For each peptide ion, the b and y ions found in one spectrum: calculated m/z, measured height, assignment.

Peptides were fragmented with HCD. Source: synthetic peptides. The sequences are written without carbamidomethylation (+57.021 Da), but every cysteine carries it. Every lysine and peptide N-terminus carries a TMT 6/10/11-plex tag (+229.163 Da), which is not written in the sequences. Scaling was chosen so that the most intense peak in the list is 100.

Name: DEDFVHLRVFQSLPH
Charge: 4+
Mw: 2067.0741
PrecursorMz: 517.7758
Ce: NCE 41
mz_values: [156.077, 253.130, 345.197, 366.214, 411.900, 414.554, 453.246, 474.240, 486.735, 492.275, 496.600, 539.286, 543.277, 548.817, 568.297, 589.267, 617.346, 621.327, 670.862, 736.335, 744.396, 808.425, 835.404, 851.941]
intensity_values: [52, 46, 9, 1, 6, 4, 1, 14, 5, 1, 3, 6, 1, 4, 2, 100, 3, 4, 3, 31, 6, 10, 11, 5]
label: ["y1", "y2", "b1", "y3", "y10+++", "b8+++", "y4", "b2", "b6++", "y8++", "b10+++", "b11+++", "b7++", "y9++", "b12+++", "b3", "y10++", "b8++", "b9++", "b4", "b10++", "b11++", "b5", "b12++"]

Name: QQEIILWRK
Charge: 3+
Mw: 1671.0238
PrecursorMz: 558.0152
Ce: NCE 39
mz_values: [266.692, 358.229, 359.732, 376.276, 416.274, 472.816, 486.287, 529.358, 532.377, 593.879, 615.330, 648.885, 718.456, 728.414, 831.540, 841.498, 944.624, 954.582, 1057.708, 1140.661, 1186.751, 1314.810]
intensity_values: [3, 38, 8, 67, 8, 5, 32, 44, 5, 14, 100, 16, 8, 73, 10, 41, 6, 14, 5, 3, 3, 2]
label: ["y2++", "b1", "y3++", "y1", "y4++", "y5++", "b2", "y6++", "y2", "y7++", "b3", "b8++", "y3", "b4", "y4", "b5", "y5", "b6", "y6", "b7", "y7", "y8"]

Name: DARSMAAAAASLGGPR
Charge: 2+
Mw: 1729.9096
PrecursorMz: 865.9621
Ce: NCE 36
mz_values: [175.119, 272.172, 329.193, 345.197, 386.215, 499.299, 502.263, 537.782, 572.335, 573.300, 586.331, 616.816, 657.368, 658.349, 659.367, 673.358, 693.867, 701.869, 728.405, 778.906, 799.442, 870.479, 941.516, 1072.557, 1074.556, 1145.594, 1159.589, 1232.625, 1556.805]
intensity_values: [24, 2, 2, 11, 2, 1, 2, 3, 5, 2, 1, 5, 2, 2, 2, 3, 100, 3, 3, 5, 4, 5, 4, 3, 2, 2, 7, 2, 2]
label: ["y1", "y2", "y3", "b1", "y4", "y5", "b8++", "b9++", "b3", "b10++", "y6", "b11++", "y7", "y14++", "b4", "b12++", "y15++", "b13++", "y8", "b15++", "y9", "y10", "y11", "y12", "b9", "b10", "y13", "b11", "b15"]

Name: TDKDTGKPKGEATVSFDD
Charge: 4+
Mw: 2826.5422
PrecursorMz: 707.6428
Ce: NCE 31
mz_values: [134.045, 249.072, 331.218, 396.140, 446.245, 459.768, 478.624, 483.172, 630.061, 637.347, 692.082, 715.761, 717.432, 749.444, 782.466, 794.776, 811.477, 860.500, 898.842, 955.517]
intensity_values: [24, 74, 5, 15, 22, 68, 15, 7, 8, 5, 26, 23, 13, 65, 59, 15, 100, 20, 10, 12]
label: ["y1", "y2", "b1", "y3", "b2", "b4++", "b7+++", "y4", "b9+++", "y14+++", "b11+++", "b12+++", "b7++", "b13+++", "b14+++", "y16+++", "b15+++", "b16+++", "b17+++", "y14++"]

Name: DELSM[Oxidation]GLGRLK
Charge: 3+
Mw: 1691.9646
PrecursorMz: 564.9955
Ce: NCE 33
mz_values: [245.184, 323.234, 345.197, 351.745, 376.276, 408.287, 436.798, 474.240, 489.360, 553.831, 587.324, 602.813, 610.373, 674.356, 674.895, 821.391, 878.413]
intensity_values: [3, 7, 52, 14, 100, 7, 38, 52, 90, 7, 31, 14, 14, 28, 14, 3, 17]
label: ["y2++", "y3++", "b1", "y4++", "y1", "y5++", "y6++", "b2", "y2", "y8++", "b3", "b9++", "y9++", "b4", "y10++", "b5", "b6"]

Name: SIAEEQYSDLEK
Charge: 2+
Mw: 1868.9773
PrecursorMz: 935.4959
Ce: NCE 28
mz_values: [317.202, 376.276, 430.286, 501.323, 505.318, 618.402, 630.366, 733.429, 759.409, 820.461, 887.467, 983.525, 1050.531, 1111.583, 1137.562, 1252.589, 1365.674, 1369.668, 1440.706]
intensity_values: [50, 90, 58, 48, 28, 100, 51, 13, 42, 31, 28, 22, 13, 11, 4, 25, 4, 7, 6]
label: ["b1", "y1", "b2", "b3", "y2", "y3", "b4", "y4", "b5", "y5", "b6", "y6", "b7", "y7", "b8", "b9", "b10", "y9", "y10"]

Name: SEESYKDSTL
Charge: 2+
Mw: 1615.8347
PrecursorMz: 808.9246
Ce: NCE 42
mz_values: [132.102, 233.150, 317.202, 446.245, 575.287, 591.824, 649.337, 662.319, 692.853, 743.377, 792.466, 825.383, 955.530, 1042.562, 1171.604, 1300.647]
intensity_values: [2, 5, 71, 86, 87, 18, 100, 76, 15, 9, 25, 32, 12, 18, 9, 10]
label: ["y1", "y2", "b1", "b2", "b3", "b6++", "b7++", "b4", "b8++", "b9++", "y5", "b5", "y6", "y7", "y8", "y9"]

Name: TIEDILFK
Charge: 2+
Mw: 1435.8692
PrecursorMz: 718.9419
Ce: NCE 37
mz_values: [331.218, 376.276, 444.302, 523.344, 573.345, 636.428, 688.371, 749.512, 801.456, 864.539, 914.540, 993.582, 1061.608, 1106.666]
intensity_values: [40, 86, 22, 51, 19, 39, 100, 42, 37, 18, 33, 20, 15, 15]
label: ["b1", "y1", "b2", "y2", "b3", "y3", "b4", "y4", "b5", "y5", "b6", "y6", "b7", "y7"]